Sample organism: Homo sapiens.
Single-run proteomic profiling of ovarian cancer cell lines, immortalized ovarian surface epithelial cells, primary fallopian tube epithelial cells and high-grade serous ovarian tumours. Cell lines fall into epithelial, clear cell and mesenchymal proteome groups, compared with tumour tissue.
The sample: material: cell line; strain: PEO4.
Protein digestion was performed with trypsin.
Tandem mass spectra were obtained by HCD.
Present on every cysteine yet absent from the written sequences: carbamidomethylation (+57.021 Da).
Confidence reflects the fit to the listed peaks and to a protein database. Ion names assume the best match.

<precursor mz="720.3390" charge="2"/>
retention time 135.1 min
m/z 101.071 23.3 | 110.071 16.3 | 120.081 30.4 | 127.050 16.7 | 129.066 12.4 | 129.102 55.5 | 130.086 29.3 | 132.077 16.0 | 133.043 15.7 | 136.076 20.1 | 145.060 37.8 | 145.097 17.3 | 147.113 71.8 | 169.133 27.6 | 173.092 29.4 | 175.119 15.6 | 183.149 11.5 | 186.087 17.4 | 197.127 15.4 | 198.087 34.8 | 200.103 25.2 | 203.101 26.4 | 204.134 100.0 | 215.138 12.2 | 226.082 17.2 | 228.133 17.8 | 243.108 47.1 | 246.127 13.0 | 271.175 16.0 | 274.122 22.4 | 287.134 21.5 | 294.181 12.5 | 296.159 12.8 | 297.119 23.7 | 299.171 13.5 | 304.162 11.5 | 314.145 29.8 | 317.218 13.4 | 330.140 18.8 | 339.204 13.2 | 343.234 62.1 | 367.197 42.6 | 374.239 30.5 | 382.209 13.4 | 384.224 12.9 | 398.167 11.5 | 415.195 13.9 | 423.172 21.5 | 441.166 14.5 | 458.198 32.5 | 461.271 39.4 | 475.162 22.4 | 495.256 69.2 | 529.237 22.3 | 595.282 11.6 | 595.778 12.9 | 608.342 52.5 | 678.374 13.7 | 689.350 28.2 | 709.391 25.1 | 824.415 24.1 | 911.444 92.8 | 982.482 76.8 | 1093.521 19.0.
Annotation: y1 +K = 147.11 | y2 +G = 204.13 | y3 +I = 317.22 | y4 +G = 374.24 | y5 +S = 461.27 | y6 +F = 608.34 | y7 +T = 709.39 | y8 +D = 824.42 | y9 +S = 911.44 | y10 +A = 982.48 | b1 +[Carbamyl]-T = 145.06 | b3 +AN = 330.14 | b4 +Q = 458.20 | b5 +A = 529.24 | y1-18 = 129.10 | y1-17 = 130.09 | y11-17 = 1093.52 | b2-18 = 198.09 | internal AN = 186.09 | internal QA = 200.10 | internal GIG = 228.13 | internal NQ = 243.11 | internal QAS = 287.13 | internal ANQ = 314.15 | Q immonium = 101.07 | F immonium = 120.08
Peptide matches:
1) [Carbamyl]-TANQASDTFSGIGK, very high, 99%
Formula: C59H94N18O24; Monoisotopic mass: 1438.6688 Da; Precursor mass error: -3.7 ppm; Precursor neutral mass: 1438.663 Da; Residues the ladder does not order: A2-N3